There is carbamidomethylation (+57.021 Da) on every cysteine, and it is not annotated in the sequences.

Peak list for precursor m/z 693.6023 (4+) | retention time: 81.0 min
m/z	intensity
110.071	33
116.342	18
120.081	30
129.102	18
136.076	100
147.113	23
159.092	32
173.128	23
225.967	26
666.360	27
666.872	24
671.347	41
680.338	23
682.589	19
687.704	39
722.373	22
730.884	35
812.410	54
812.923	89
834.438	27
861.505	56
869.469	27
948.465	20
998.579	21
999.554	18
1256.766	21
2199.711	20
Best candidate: SLHYGLYNSLYEWFHPLYLLDK, 0.90
Mods: none; Chemical formula: C136H187N29O34; Calculated mass: 2770.3795 Da; Precursor error: +0.2 ppm; Cleavages seen: 8 of 21; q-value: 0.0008; Neutral mass: 2770.380 Da
Identified fragments: 136.076 [imm. Y], 861.505 [y7], 812.410 [y12++], 671.347 [b6], 730.884 [y11++], 110.071 [imm. H], 159.092 [imm. W], 120.081 [imm. F], 666.360 [y10++], 173.128 [a2], 147.113 [y1], 722.373 [y11-NH3++], 998.579 [y8], 948.465 [b8], 129.102 [y1-H2O]

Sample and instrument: The sample was sourced from Scophthalmus maximus. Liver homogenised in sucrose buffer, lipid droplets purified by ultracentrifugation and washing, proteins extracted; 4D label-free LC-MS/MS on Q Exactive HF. Digestion was done with trypsin. The instrument in this experiment was Q Exactive HF; ions were fragmented by HCD.